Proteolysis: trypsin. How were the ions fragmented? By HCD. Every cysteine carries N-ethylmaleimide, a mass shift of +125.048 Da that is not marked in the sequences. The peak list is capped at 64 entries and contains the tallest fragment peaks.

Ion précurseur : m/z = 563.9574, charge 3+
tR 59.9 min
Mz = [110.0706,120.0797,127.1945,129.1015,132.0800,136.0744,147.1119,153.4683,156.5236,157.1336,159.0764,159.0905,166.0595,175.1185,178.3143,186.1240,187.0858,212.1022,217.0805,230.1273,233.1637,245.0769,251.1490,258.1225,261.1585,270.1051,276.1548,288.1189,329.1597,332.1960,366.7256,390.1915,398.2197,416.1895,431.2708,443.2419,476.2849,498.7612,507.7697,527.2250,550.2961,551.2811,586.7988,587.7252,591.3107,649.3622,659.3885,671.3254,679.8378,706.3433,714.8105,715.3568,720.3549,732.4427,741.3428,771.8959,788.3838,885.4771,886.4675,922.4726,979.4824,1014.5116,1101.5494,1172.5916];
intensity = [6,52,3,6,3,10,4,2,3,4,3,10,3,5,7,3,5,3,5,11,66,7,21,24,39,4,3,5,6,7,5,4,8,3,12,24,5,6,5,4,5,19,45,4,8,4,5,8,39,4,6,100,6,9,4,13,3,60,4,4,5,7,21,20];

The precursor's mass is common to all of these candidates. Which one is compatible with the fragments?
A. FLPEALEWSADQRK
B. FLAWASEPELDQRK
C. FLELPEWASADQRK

(B)

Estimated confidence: confident
Annotated peaks: 120.0797 is imm. F, 129.1015 is y1-H2O+, 147.1119 is y1+, 159.0764 is internal AS, 159.0905 is imm. W, 217.0805 is internal SE, 230.1273 is internal AW-CO, 233.1637 is a2+, 258.1225 is internal AW, 261.1585 is b2+, 288.1189 is internal ASE, 329.1597 is internal AWA, 332.1960 is b3+, 416.1895 is internal AWAS, 431.2708 is y3+, 443.2419 is y7++, 498.7612 is y8-H2O++, 507.7697 is y8++, 551.2811 is y9++, 586.7988 is y10++, 659.3885 is y5+, 671.3254 is y11-NH3++, 679.8378 is y11++, 706.3433 is y12-H2O++, 715.3568 is y12++, 771.8959 is y13++, 885.4771 is y7+, 1014.5116 is y8+, 1101.5494 is y9+, 1172.5916 is y10+